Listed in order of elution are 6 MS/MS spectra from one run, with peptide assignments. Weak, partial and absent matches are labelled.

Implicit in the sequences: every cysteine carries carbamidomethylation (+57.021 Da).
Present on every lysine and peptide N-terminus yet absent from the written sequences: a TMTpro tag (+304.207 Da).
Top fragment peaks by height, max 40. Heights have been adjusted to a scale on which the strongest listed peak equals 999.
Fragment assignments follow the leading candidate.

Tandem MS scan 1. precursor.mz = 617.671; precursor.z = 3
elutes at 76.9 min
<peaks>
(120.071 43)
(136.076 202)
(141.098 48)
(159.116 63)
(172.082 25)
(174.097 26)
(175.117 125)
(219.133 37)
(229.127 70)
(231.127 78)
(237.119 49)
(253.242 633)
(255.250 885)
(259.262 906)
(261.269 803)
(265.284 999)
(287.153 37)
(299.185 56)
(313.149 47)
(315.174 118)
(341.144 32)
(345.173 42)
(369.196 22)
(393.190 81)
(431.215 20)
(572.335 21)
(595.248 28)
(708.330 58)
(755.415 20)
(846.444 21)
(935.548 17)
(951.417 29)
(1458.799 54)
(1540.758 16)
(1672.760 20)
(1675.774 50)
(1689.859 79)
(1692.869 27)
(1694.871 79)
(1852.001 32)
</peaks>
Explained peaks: 175.117 y1+, 393.190 y3+, 595.248 y5+, 708.330 y6+, 951.417 y8+, 572.335 b4++, 1458.799 b7+, 136.076 imm Y
Rank 1: YKNELSDMSR, good, 90%

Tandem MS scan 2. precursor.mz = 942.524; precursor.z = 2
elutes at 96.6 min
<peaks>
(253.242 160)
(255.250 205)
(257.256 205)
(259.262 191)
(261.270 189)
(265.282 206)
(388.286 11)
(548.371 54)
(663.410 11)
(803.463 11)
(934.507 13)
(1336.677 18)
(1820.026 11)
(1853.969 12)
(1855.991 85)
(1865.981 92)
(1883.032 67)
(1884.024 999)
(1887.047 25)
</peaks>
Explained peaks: 548.371 y2+, 663.410 y3+, 1336.677 b9+
Rank 1: LMSENQTIDPK, tentative, 60%; alternatively something unlisted, tentative, 40%

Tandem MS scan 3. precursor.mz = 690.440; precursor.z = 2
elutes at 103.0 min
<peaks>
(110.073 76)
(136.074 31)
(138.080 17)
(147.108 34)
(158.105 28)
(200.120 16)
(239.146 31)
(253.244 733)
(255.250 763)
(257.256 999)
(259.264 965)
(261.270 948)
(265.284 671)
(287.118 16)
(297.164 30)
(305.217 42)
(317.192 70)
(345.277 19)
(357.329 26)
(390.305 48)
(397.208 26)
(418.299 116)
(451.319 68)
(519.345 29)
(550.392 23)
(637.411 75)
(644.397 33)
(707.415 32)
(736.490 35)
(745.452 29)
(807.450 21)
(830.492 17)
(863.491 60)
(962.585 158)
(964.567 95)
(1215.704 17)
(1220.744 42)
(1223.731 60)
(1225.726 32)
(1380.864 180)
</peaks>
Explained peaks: 451.319 y1+, 550.392 y2+, 637.411 y3+, 962.585 y6+, 418.299 b1+, 830.492 b5+, 390.305 a1+, 305.217 whole tag
Rank 1: LPLDSVK, good, 90%

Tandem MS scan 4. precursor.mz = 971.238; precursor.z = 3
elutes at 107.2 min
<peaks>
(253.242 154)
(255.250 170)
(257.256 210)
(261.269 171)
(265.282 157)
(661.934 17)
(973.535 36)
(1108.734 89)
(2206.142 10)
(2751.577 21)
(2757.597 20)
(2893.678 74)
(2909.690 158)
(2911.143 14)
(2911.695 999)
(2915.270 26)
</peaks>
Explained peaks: 1108.734 y4+, 661.934 y6++, 2911.695 prec+
Rank 1: LLNGPDVETGTSTTIPQKK, tentative, 60%; alternatively something unlisted, tentative, 40%

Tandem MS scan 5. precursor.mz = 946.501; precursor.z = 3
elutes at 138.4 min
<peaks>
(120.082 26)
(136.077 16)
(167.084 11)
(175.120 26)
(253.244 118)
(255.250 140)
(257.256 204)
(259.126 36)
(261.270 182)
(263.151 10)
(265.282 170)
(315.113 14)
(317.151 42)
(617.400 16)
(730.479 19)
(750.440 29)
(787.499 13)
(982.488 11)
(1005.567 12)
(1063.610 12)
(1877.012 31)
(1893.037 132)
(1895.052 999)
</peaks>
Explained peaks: 750.440 y5+, 1005.567 y8+, 617.400 b3+, 730.479 b4+, 787.499 b5+
Rank 1: IQALGLGEDWSVDSGPSAGGGQK, tentative, 60%; alternatively something unlisted, tentative, 40%

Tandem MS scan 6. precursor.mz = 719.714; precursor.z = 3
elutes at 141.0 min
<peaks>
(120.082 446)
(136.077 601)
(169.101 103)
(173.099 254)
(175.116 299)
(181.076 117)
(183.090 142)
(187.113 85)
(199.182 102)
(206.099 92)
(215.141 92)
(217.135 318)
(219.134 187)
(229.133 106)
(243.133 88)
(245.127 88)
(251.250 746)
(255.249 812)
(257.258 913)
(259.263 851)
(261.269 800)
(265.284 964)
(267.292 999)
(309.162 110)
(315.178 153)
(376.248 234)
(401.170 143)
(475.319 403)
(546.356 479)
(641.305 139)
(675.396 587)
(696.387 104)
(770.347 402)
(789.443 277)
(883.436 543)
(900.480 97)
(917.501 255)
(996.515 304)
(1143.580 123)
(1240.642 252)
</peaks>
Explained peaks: 175.116 y1+, 641.305 y5+, 770.347 y6+, 883.436 y7+, 996.515 y8+, 1143.580 y9+, 1240.642 y10+, 376.248 b1+, 475.319 b2+, 546.356 b3+, 675.396 b4+, 789.443 b5+, 917.501 b6+, 900.480 b6-NH3+, 120.082 imm F, 136.077 imm Y
Rank 1: AVAENQPFLIEAMTYR, firm, 99%

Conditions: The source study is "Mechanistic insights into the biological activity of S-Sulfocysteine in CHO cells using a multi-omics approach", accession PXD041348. The biological material was derived from Cricetulus griseus. The sample: run type: fraction series; strain: CHO-K1 GS; material: cells; extract: tryptic peptides, high pH reversed-phase fraction; fraction: fraction 3. The digesting enzyme was trypsin. Spectra from timsTOF Pro.